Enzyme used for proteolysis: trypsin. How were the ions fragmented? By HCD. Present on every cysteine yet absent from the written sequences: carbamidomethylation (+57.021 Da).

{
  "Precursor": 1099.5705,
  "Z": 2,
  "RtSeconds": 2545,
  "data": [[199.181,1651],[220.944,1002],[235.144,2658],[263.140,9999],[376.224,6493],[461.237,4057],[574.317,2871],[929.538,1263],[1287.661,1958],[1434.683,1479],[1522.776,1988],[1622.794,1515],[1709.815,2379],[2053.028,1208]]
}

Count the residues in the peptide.
Residue count: 19.

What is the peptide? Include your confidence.
  VYLISTSFDNELEIIANEK 0.99

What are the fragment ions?
461.24 = y4, 574.32 = y5, 929.54 = y8, 1287.66 = y11, 1434.68 = y12, 1622.79 = y14, 1709.82 = y15, 263.14 = b2, 376.22 = b3, 235.14 = a2

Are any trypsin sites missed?
Missed cleavages: none.

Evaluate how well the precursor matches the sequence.
The expected m/z is 1099.5650, making the error +5.0 ppm.